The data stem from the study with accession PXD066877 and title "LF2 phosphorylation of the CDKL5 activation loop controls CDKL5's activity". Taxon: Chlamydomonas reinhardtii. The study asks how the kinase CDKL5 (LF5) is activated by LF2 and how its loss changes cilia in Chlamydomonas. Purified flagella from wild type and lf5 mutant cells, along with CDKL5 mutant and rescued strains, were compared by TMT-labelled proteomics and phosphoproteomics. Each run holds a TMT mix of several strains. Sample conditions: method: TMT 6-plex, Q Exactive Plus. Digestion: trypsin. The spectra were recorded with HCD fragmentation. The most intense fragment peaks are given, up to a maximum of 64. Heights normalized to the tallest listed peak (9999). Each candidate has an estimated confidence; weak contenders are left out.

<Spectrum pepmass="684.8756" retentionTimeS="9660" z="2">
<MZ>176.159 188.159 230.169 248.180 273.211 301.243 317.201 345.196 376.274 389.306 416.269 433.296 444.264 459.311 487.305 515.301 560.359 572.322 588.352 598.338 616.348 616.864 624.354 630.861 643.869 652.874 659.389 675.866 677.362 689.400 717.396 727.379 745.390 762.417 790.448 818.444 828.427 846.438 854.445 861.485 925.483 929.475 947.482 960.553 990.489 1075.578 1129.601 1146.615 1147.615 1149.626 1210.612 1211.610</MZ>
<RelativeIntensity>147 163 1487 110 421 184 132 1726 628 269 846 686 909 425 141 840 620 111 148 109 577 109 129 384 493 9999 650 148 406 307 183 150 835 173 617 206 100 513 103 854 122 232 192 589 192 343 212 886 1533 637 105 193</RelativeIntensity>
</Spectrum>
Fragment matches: 376.274 = y1 | 624.354 = y3 | 854.445 = y5 | 925.483 = y6 | 345.196 = b1 | 444.264 = b2 | 515.301 = b3 | 616.348 = b4 | 745.390 = b5 | 846.438 = b6 | 459.311 = y2-64 | 560.359 = y3-64 | 689.400 = y4-64 | 790.448 = y5-64 | 861.485 = y6-64 | 960.553 = y7-64 | 598.338 = b4-18 | 727.379 = b5-18 | 828.427 = b6-18 | 929.475 = b7-64 | 317.201 = a1 | 416.269 = a2 | 487.305 = a3 | 588.352 = a4 | 717.396 = a5 | 818.444 = a6 | 652.874 = precursor-64^2 | 675.866 = precursor-18^2 | 230.169 = cleaved tag
First choice: [TMT6plex]-DVATETM[Oxidation]K[TMT6plex] - high, 99%
Formula: C52[13C]8H103N11[15N]2O20S | Precursor mass error: -0.4 ppm | Backbone bonds with an ion: 7 of 7 | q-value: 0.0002 | Taxon: Chlamydomonas reinhardtii | Order not shown by the fragments: none